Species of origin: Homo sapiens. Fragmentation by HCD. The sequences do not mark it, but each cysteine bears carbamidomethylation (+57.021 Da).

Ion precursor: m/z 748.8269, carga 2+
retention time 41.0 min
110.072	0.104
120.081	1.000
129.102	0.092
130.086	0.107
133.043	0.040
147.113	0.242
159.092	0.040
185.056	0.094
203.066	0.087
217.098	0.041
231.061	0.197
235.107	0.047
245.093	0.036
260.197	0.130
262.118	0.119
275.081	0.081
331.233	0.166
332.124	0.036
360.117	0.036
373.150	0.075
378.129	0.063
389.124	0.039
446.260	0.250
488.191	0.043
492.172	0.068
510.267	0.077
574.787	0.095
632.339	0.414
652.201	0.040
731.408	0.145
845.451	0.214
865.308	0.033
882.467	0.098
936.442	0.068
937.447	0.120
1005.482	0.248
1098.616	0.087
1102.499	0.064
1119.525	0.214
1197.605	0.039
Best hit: DDFNCNVWDALK (prob. 0.99)
Formula: C65H93N17O22S
Theoretical neutral mass: 1495.6402 Da
Error: -0.6 ppm
Share of listed intensity explained: 82%
Bonds covered: 10 of 11
Protein: Guanine nucleotide-binding protein G(I)/G(S)/G(T) subunit beta-1 (GNB1, P62873)
Position in protein: 290-301
Fragment ions: y1 = 147.113 | y2 = 260.197 | y3 = 331.233 | y4 = 446.260 | y5 = 632.339 | y6 = 731.408 | y7 = 845.451 | y8 = 1005.482 | y9 = 1119.525 | b2 = 231.061 | b3 = 378.129 | b4 = 492.172 | b5 = 652.201 | b7 = 865.308 | y1-H2O = 129.102 | y1-NH3 = 130.086 | y9-NH3 = 1102.499 | b3-H2O = 360.117 | a2 = 203.066 | FN internal = 262.118 | NC internal = 275.081 | WDA internal = 373.150 | NCN internal = 389.124 | NCNV internal = 488.191 | Imm-F = 120.081 | Imm-C(cam) = 133.043 | Imm-W = 159.092